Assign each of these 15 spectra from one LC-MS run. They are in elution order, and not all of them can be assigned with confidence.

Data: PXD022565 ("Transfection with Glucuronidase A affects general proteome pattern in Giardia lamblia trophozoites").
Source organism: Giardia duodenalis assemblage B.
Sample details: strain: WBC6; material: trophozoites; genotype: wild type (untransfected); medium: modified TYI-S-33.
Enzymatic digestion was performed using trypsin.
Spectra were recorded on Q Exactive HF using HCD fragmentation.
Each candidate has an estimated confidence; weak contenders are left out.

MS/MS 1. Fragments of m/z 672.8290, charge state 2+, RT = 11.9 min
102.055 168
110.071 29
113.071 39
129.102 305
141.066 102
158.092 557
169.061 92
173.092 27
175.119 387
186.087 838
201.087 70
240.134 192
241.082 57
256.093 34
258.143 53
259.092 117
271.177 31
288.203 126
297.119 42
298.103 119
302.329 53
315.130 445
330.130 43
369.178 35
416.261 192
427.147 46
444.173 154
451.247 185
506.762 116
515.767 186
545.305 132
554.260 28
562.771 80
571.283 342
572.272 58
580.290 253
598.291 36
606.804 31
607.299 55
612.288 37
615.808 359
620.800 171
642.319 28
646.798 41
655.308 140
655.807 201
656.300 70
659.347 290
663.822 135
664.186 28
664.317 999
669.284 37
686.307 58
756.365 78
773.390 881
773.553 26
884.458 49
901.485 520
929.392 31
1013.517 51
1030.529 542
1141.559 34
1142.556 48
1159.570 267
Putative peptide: NAEEKNNEQLR
Match probability: 99%
Also possible: none close
Intensity explained: 86% | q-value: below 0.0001
Interpreted peaks: {"102.06": "imm. E", "158.09": "a2", "169.06": "b2-NH3", "173.09": "int AE-CO", "175.12": "y1", "186.09": "b2", "201.09": "int AE", "240.13": "int EK-H2O", "241.08": "int EE-H2O", "258.14": "int EK", "259.09": "int EE", "271.18": "y2-NH3", "288.20": "y2", "297.12": "b3-H2O", "298.10": "b3-NH3", "315.13": "b3", "330.13": "int AEE", "416.26": "y3", "427.15": "b4-NH3", "444.17": "b4", "451.25": "y7++", "506.76": "y8-H2O++", "515.77": "y8++", "545.31": "y4", "554.26": "b5-H2O", "571.28": "y9-H2O++", "572.27": "b5", "580.29": "y9++", "606.80": "y10-H2O++", "607.30": "y10-NH3++", "615.81": "y10++", "642.32": "y5-NH3", "659.35": "y5", "663.82": "prec-H2O++", "664.32": "prec-NH3++", "669.28": "b6-NH3", "686.31": "b6", "756.37": "y6-NH3", "773.39": "y6", "884.46": "y7-NH3", "901.49": "y7", "929.39": "b8", "1030.53": "y8", "1141.56": "y9-H2O", "1159.57": "y9"}

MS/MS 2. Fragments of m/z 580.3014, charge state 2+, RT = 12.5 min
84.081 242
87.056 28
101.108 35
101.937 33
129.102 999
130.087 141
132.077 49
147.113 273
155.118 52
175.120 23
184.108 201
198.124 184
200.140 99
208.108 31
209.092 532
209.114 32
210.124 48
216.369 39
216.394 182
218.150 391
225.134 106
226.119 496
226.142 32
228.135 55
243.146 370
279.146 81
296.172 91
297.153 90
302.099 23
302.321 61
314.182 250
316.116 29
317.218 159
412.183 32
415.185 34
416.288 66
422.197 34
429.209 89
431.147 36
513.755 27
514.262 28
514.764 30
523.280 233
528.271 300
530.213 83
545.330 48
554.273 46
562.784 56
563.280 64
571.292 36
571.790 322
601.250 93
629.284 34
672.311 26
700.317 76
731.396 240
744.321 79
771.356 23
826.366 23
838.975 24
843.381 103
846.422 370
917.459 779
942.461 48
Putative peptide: NKADGEEVVAK
Match probability: 99%
Also possible: none close
Intensity explained: 71% | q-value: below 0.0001
Interpreted peaks: {"84.08": "imm. K-NH3", "87.06": "a1", "101.11": "imm. K", "129.10": "y1-H2O", "130.09": "y1-NH3", "147.11": "y1", "200.14": "y2-H2O", "218.15": "y2", "225.13": "b2-H2O", "226.12": "b2-NH3", "243.15": "b2", "296.17": "b3-H2O", "297.15": "b3-NH3", "302.10": "int DGE", "314.18": "b3", "316.12": "int GEE", "317.22": "y3", "412.18": "b4-NH3", "415.19": "int GEEV", "416.29": "y4", "422.20": "b8++", "429.21": "b4", "514.76": "y10-NH3++", "523.28": "y10++", "545.33": "y5", "571.29": "prec-H2O++", "571.79": "prec-NH3++", "731.40": "y7", "744.32": "b7", "826.37": "b8-NH3", "843.38": "b8", "846.42": "y8", "917.46": "y9", "942.46": "b9"}

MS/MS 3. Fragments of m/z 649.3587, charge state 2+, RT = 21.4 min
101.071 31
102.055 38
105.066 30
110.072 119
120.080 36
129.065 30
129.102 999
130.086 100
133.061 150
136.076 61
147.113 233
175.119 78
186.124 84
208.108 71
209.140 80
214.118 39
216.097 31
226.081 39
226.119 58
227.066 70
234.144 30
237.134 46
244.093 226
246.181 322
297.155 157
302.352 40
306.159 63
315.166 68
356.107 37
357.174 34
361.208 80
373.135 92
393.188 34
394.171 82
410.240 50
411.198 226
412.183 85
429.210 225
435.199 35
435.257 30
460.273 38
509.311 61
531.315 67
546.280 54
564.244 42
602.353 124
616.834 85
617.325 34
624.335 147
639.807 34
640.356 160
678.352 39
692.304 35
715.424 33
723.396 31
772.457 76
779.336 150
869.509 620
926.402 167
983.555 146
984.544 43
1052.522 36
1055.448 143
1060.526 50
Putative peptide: EGKNPGIAAVDVK
Match probability: 99%
Also possible: none close
Intensity explained: 61% | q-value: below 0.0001
Interpreted peaks: {"102.06": "a1", "129.10": "y1-H2O", "130.09": "y1-NH3", "147.11": "y1", "186.12": "int GK", "246.18": "y2", "297.16": "b3-H2O", "315.17": "b3", "357.17": "int AAVD", "361.21": "y3", "410.24": "int PGIAA", "411.20": "b4-H2O", "412.18": "b4-NH3", "429.21": "b4", "435.26": "y9++", "460.27": "y4", "509.31": "int PGIAAV", "531.32": "y5", "602.35": "y6", "640.36": "prec-H2O++", "678.35": "b7-H2O", "772.46": "y8", "869.51": "y9", "983.56": "y10", "1052.52": "b11"}
Probably mixed in: DQEFSQEEMR (2+), giving y1 175.12, b2 244.09, y2 306.16, b3 373.14, y3 435.20, y4 564.24, y5 692.30, y6 779.34, y7 926.40, y8 1055.45

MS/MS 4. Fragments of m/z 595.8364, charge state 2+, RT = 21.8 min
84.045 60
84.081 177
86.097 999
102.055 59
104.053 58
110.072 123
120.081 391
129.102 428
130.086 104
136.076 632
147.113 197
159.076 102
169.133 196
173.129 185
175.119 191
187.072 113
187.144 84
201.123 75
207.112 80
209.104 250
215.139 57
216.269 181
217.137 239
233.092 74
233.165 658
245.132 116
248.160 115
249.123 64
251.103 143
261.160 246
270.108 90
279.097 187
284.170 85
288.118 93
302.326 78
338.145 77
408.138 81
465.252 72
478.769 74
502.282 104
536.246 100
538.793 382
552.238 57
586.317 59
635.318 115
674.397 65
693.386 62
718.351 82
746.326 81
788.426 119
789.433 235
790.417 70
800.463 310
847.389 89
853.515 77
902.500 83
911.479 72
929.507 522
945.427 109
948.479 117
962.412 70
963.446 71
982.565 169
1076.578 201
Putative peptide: AHEAIQPIGVR
Match probability: 50%
Also possible: IFEGERPLTK as its M+1 isotope (prob. 15%); another sequence or form (prob. 35%)
The evidence is split between these peptides.
Interpreted peaks for the leading candidate: {"84.05": "imm. E-H2O", "86.10": "imm. L/I", "102.06": "imm. E", "110.07": "imm. H", "175.12": "y1", "209.10": "b2", "338.15": "b3", "853.52": "y8", "982.57": "y9"}

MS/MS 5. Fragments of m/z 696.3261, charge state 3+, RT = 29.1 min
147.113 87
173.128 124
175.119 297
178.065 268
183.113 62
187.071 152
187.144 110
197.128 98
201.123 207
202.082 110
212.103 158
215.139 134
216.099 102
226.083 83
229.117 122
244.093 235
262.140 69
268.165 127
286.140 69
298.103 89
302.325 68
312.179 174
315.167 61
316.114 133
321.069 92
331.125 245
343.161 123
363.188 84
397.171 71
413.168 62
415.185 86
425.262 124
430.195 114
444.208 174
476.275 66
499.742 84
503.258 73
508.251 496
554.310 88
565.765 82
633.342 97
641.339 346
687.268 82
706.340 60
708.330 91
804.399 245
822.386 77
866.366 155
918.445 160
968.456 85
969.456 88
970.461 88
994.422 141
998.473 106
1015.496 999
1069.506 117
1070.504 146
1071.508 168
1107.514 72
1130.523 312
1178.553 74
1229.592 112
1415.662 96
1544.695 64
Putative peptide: ISNEVEGEVDPNYSEIHR
Match probability: 99%
Also possible: none close
Intensity explained: 70% | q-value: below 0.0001
Interpreted peaks: {"173.13": "a2", "175.12": "y1", "183.11": "b2-H2O", "187.07": "int EG", "201.12": "b2", "202.08": "int SN", "212.10": "int PN", "216.10": "int NE-CO", "226.08": "int NE-H2O", "229.12": "int EV", "244.09": "int NE", "286.14": "int VEG", "298.10": "int EGE-H2O", "312.18": "y2", "315.17": "b3", "316.11": "int EGE", "331.13": "int SNE", "343.16": "int NEV", "415.19": "int EVEG", "425.26": "y3", "430.20": "int SNEV", "444.21": "b4", "499.74": "y8-NH3++", "508.25": "y8++", "554.31": "y4", "565.77": "y9++", "641.34": "y5", "708.33": "y12++", "804.40": "y6", "822.39": "y14++", "918.45": "y7", "998.47": "y8-NH3", "1015.50": "y8", "1130.52": "y9", "1229.59": "y10", "1415.66": "y12", "1544.70": "y13"}
Probably mixed in: C[Carbamidomethyl]C[Carbamidomethyl]TTEFDLTDK (2+), giving y1 147.11, y2 262.14, b2 321.07, y3 363.19, y4 476.28, y8 968.46, y9 1069.51

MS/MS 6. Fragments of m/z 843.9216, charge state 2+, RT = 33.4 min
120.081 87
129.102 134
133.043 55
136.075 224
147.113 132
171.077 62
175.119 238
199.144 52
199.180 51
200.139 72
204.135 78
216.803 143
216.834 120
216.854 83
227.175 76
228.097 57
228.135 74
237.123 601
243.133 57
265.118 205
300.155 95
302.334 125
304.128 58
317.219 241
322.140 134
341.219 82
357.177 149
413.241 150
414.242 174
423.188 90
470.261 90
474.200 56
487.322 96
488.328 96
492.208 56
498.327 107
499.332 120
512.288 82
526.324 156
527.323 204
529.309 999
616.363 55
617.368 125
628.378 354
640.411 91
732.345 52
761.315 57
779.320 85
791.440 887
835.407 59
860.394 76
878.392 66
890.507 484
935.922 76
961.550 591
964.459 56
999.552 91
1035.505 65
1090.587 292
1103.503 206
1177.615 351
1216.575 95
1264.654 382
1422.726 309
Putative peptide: TYGTSSEAVYVPSVAR
Match probability: 99%
Also possible: none close
Intensity explained: 63% | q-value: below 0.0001
Interpreted peaks: {"136.08": "imm. Y", "175.12": "y1", "237.12": "a2", "265.12": "b2", "300.16": "int EAV", "304.13": "b3-H2O", "322.14": "b3", "414.24": "y4-H2O", "423.19": "b4", "492.21": "b5-H2O", "512.29": "y5-NH3", "529.31": "y5", "628.38": "y6", "779.32": "b8-H2O", "791.44": "y7", "835.41": "prec-NH3++", "878.39": "b9-H2O", "890.51": "y8", "961.55": "y9", "1090.59": "y10", "1177.62": "y11", "1264.65": "y12", "1422.73": "y14"}

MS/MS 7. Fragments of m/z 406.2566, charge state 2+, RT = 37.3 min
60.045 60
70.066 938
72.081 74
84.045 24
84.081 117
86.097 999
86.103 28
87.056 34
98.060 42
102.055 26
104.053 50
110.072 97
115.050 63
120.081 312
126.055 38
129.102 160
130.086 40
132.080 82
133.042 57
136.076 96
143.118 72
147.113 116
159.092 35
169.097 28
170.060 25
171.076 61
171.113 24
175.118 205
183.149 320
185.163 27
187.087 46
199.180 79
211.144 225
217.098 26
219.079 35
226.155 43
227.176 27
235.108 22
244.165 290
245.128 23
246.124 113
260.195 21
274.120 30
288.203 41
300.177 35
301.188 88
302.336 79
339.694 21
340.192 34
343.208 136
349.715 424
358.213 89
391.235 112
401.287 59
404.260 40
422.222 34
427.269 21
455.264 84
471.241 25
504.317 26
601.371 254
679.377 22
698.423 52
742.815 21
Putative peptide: LPPLFPK
Match probability: 99%
Also possible: none close
Intensity explained: 68% | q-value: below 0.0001 | Taxon: Giardia duodenalis
Interpreted peaks: {"70.07": "imm. P", "84.08": "imm. K-NH3", "86.10": "imm. L/I", "120.08": "imm. F", "129.10": "y1-H2O", "130.09": "y1-NH3", "147.11": "y1", "183.15": "a2", "211.14": "b2", "226.16": "y2-H2O", "244.17": "y2", "245.13": "int FP", "301.19": "y5++", "349.72": "y6++", "358.21": "int PLF", "391.24": "y3", "455.26": "int PPLF", "504.32": "y4", "601.37": "y5", "698.42": "y6"}

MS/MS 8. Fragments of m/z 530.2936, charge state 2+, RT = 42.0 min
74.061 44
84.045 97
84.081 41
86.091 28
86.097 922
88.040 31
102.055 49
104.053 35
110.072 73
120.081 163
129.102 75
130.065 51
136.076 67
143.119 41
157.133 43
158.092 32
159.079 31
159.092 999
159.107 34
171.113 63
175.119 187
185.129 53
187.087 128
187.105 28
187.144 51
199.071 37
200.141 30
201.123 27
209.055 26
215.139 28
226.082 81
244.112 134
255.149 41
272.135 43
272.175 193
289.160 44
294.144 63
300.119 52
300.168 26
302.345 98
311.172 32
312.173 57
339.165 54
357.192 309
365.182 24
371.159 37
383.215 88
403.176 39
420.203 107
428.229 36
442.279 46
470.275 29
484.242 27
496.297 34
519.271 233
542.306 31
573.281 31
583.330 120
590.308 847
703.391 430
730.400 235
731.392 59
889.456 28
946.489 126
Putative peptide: LGWIAVMNR
Match probability: 99%
Also possible: none close
Intensity explained: 67% | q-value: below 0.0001 | Taxon: Giardia duodenalis
Interpreted peaks: {"86.10": "imm. L/I", "104.05": "imm. M", "143.12": "a2", "157.13": "int IA-CO", "158.09": "y1-NH3", "159.09": "imm. W", "171.11": "b2", "175.12": "y1", "185.13": "int IA", "272.14": "y2-NH3", "272.18": "int WI-CO", "289.16": "y2", "300.17": "int WI", "357.19": "b3", "403.18": "y3-NH3", "420.20": "y3", "428.23": "int GWIA", "442.28": "a4", "470.28": "b4", "519.27": "y4", "573.28": "y5-NH3", "590.31": "y5", "703.39": "y6", "946.49": "y8"}

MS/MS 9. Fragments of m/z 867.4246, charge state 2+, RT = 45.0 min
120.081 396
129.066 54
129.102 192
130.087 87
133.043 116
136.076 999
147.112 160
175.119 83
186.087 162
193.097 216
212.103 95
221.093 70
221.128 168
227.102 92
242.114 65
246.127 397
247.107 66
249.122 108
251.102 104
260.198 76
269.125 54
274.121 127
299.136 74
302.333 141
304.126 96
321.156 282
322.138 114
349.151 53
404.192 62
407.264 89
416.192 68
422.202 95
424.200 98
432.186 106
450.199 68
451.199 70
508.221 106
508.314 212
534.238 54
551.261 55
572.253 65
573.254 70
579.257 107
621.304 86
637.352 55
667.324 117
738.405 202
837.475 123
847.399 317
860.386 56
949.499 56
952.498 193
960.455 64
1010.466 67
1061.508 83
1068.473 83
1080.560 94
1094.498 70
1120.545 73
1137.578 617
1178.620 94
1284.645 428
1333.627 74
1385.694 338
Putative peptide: GAGYTFGQDVTETFIK
Match probability: 99%
Also possible: none close
Intensity explained: 65% | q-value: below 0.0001 | Taxon: Giardia duodenalis
Interpreted peaks: {"120.08": "imm. F", "129.07": "b2", "129.10": "y1-H2O", "130.09": "y1-NH3", "136.08": "imm. Y", "147.11": "y1", "186.09": "b3", "193.10": "int GY-CO", "221.09": "int GY", "221.13": "int TF-CO", "249.12": "int TF", "260.20": "y2", "304.13": "int GYT-H2O", "321.16": "a4", "322.14": "int GYT", "349.15": "b4", "407.26": "y3", "422.20": "a5", "432.19": "b5-H2O", "450.20": "b5", "508.31": "y4", "579.26": "b6-H2O", "637.35": "y5", "738.41": "y6", "837.48": "y7", "952.50": "y8", "1080.56": "y9", "1120.55": "y10-NH3", "1137.58": "y10", "1284.65": "y11", "1385.69": "y12"}

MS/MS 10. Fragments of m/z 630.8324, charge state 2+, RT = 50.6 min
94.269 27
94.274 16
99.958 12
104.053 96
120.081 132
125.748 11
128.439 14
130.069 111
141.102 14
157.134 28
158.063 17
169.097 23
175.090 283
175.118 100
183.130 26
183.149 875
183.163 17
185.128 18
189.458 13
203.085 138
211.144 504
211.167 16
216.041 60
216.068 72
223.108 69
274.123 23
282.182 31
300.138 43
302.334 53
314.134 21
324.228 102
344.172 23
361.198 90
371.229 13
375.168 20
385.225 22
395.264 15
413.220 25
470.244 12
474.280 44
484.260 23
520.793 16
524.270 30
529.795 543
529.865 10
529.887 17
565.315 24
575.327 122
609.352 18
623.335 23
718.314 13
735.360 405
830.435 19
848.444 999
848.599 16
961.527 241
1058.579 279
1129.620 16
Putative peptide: MAPILC[Carbamidomethyl]TLWR
Match probability: 99%
Also possible: none close
Intensity explained: 85% | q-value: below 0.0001 | Taxon: Giardia duodenalis
Interpreted peaks: {"104.05": "imm. M", "141.10": "int AP-CO", "169.10": "int AP", "175.09": "a2", "175.12": "y1", "183.15": "int PI-CO", "203.09": "b2", "211.14": "int PI", "274.12": "int LC[Carbamidomethyl]", "282.18": "int API", "300.14": "b3", "324.23": "int PIL", "344.17": "y2-NH3", "361.20": "y2", "375.17": "int LC[Carbamidomethyl]T", "385.23": "a4", "395.26": "int APIL", "413.22": "b4", "474.28": "y3", "484.26": "int PILC[Carbamidomethyl]", "520.79": "y8-H2O++", "529.80": "y8++", "565.32": "y9++", "575.33": "y4", "735.36": "y5", "830.44": "y6-H2O", "848.44": "y6", "961.53": "y7", "1058.58": "y8", "1129.62": "y9"}

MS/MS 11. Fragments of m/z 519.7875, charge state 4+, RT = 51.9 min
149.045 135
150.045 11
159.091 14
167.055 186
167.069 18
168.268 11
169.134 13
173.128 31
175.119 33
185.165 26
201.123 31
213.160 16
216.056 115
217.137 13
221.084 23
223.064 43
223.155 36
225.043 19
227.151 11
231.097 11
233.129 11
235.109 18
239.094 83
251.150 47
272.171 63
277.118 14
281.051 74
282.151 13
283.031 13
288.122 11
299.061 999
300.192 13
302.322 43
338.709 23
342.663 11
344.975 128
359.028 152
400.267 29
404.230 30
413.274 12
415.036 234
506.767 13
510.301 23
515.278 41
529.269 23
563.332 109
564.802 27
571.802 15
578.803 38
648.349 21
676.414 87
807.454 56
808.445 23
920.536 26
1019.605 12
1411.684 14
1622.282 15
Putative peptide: HLSKDFESLVLMLYKPR
Match probability: 99%
Also possible: none close
Intensity explained: 20% | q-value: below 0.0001
Interpreted peaks: {"175.12": "y1", "223.16": "a2", "251.15": "b2", "272.17": "y2", "282.15": "b5-H2O++", "300.19": "int SLV", "338.71": "y5++", "400.27": "y3", "404.23": "y6++", "413.27": "int SLVL", "510.30": "y8++", "529.27": "b9++", "563.33": "y4", "578.80": "b10++", "676.41": "y5", "807.45": "y6", "920.54": "y7", "1019.61": "y8"}

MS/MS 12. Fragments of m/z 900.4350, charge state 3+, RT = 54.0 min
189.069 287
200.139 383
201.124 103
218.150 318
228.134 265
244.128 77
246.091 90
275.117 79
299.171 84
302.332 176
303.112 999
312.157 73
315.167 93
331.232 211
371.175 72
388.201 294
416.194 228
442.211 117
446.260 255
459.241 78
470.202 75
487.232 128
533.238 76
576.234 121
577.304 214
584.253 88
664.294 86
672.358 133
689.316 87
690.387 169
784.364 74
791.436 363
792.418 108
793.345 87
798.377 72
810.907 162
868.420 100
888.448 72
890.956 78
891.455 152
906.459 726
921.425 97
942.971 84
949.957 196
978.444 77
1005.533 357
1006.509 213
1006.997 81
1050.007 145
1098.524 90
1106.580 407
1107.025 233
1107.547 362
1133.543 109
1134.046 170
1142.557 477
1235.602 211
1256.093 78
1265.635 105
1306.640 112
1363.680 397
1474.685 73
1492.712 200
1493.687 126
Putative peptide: GMNIANSLYDKEGAETVDTLMDIAK
Match probability: 99%
Also possible: none close
Intensity explained: 80% | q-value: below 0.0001
Interpreted peaks: {"189.07": "b2", "200.14": "y2-H2O", "201.12": "y2-NH3", "218.15": "y2", "228.13": "int NI", "244.13": "int DK", "246.09": "int MN", "275.12": "a3", "299.17": "int NIA", "303.11": "b3", "315.17": "int NSL", "331.23": "y3", "388.20": "a4", "416.19": "b4", "446.26": "y4", "459.24": "a5", "470.20": "b5-NH3", "487.23": "b5", "577.30": "y5", "584.25": "b6-NH3", "690.39": "y6", "784.36": "b8-NH3", "791.44": "y7", "810.91": "y15++", "868.42": "y16++", "888.45": "y8-H2O", "906.46": "y8", "949.96": "y17++", "1005.53": "y9", "1006.51": "y18++", "1050.01": "y19++", "1098.52": "y20-NH3++", "1106.58": "y10", "1107.03": "y20++", "1133.54": "y21-H2O++", "1134.05": "y21-NH3++", "1142.56": "y21++", "1235.60": "y11", "1256.09": "y23++", "1306.64": "y12", "1363.68": "y13", "1474.69": "y14-H2O", "1492.71": "y14"}

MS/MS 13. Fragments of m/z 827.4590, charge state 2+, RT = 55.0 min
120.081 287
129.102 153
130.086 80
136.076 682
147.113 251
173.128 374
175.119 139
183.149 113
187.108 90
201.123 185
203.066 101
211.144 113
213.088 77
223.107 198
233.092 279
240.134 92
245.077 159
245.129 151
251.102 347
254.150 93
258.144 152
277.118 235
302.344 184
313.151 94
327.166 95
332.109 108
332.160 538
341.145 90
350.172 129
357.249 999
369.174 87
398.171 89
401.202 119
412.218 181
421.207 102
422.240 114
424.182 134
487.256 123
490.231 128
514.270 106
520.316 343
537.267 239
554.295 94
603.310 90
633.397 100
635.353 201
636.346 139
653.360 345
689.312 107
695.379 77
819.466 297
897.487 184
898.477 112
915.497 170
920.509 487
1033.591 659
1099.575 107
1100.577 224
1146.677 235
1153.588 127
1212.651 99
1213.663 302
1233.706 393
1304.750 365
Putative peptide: YSVASILTGELYPIK
Match probability: 99%
Also possible: none close
Intensity explained: 61% | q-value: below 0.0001
Interpreted peaks: {"129.10": "y1-H2O", "130.09": "y1-NH3", "136.08": "imm. Y", "147.11": "y1", "173.13": "int SI-CO", "183.15": "int PI-CO", "187.11": "int SV", "201.12": "int SI", "211.14": "int PI", "223.11": "a2", "233.09": "b2-H2O", "240.13": "int SVA-H2O", "251.10": "b2", "258.14": "int SVA", "332.16": "b3-H2O", "350.17": "b3", "357.25": "y3", "401.20": "int LTGE", "421.21": "b4", "490.23": "b5-H2O", "520.32": "y4", "603.31": "b6-H2O", "633.40": "y5", "819.47": "y7", "920.51": "y8", "1033.59": "y9", "1146.68": "y10", "1233.71": "y11", "1304.75": "y12"}

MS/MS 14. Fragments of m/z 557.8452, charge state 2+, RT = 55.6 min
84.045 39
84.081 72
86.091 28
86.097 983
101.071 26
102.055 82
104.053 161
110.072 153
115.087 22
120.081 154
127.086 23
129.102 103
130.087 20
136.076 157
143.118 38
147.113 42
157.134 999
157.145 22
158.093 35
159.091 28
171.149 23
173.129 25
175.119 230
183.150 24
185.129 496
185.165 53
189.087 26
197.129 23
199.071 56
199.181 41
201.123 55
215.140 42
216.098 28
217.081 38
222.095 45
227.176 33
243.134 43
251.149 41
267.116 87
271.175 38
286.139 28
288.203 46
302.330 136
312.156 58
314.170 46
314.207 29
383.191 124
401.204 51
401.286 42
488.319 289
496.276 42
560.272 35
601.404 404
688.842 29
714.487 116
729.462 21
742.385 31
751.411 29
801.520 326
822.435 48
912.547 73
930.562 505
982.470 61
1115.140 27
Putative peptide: AIESILSLLR
Match probability: 99%
Also possible: none close
Intensity explained: 74% | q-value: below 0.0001
Interpreted peaks: {"84.05": "imm. E-H2O", "86.10": "imm. L/I", "102.06": "imm. E", "157.13": "a2", "158.09": "y1-NH3", "173.13": "int SI-CO", "175.12": "y1", "185.13": "b2", "189.09": "int ES-CO", "199.07": "int ES-H2O", "199.18": "int IL-CO", "201.12": "int SI", "215.14": "int IE-CO", "217.08": "int ES", "227.18": "int IL", "243.13": "int IE", "271.18": "y2-NH3", "288.20": "y2", "314.17": "b3", "314.21": "int SIL", "383.19": "b4-H2O", "401.20": "b4", "401.29": "y3", "488.32": "y4", "496.28": "b5-H2O", "601.40": "y5", "714.49": "y6", "801.52": "y7", "912.55": "y8-H2O", "930.56": "y8"}

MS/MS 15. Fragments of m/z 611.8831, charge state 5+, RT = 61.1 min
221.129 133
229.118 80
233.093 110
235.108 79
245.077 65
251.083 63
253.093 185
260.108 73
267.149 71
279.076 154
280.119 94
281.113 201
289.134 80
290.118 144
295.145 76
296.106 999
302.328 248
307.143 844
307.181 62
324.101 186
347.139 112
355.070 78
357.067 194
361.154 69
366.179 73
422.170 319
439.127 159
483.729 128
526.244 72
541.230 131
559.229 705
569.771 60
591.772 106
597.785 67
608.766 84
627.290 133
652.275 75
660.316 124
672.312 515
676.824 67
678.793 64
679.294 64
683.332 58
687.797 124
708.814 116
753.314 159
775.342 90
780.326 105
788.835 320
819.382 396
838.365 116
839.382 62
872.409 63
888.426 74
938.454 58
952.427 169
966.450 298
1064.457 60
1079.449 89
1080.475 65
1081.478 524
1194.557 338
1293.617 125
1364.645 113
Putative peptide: SVC[Carbamidomethyl]YDEAGNRLHSAMAVLDFFLHDC[Carbamidomethyl]K
Match probability: 90%
Also possible: none close
Intensity explained: 62% | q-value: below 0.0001
Interpreted peaks: {"229.12": "int LD", "245.08": "int DE", "253.09": "int HD", "260.11": "int VC[Carbamidomethyl]", "267.15": "int FF-CO", "280.12": "y4++", "289.13": "y2-H2O", "290.12": "y2-NH3", "295.15": "int FF", "296.11": "int C[Carbamidomethyl]Y-CO", "307.14": "y2", "324.10": "int C[Carbamidomethyl]Y", "347.14": "b3", "361.15": "int SAMA", "366.18": "int LHD", "422.17": "y3", "439.13": "int C[Carbamidomethyl]YD", "483.73": "y7++", "559.23": "y4", "597.79": "y9++", "672.31": "y5", "819.38": "y6", "966.45": "y7", "1064.46": "y8-NH3", "1081.48": "y8", "1194.56": "y9", "1293.62": "y10"}